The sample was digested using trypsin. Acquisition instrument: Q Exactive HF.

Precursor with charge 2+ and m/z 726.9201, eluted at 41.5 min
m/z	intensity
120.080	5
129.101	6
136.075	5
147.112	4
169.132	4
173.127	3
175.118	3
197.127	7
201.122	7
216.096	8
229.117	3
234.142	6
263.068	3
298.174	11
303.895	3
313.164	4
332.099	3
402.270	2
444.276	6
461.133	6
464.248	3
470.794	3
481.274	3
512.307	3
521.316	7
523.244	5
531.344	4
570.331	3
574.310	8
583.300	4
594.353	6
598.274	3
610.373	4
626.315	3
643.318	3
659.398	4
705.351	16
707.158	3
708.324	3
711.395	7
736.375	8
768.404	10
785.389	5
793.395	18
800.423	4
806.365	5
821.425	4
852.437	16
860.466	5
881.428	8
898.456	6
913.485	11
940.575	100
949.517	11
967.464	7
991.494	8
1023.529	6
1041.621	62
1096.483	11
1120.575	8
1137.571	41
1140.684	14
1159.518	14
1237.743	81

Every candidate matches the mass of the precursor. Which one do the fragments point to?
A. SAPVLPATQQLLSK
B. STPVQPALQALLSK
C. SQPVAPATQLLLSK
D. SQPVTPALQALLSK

Candidate D. The number of matched b and y ions is 2 for A, 6 for B, 7 for C and 11 for D.

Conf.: 0.99
Annotation:
y1-H2O	129.101
y1	147.112
int PV-CO	169.132
int VT-CO	173.127
int PV	197.127
int VT	201.122
b2	216.096
y2	234.142
int PVT	298.174
y9²⁺	470.794
int PALQA	481.274
y10-H2O²⁺	512.307
y10²⁺	521.316
y5	531.344
int PALQAL	594.353
y12-H2O²⁺	610.373
y6	659.398
y9	940.575
y10	1041.621
y11	1140.684
y12	1237.743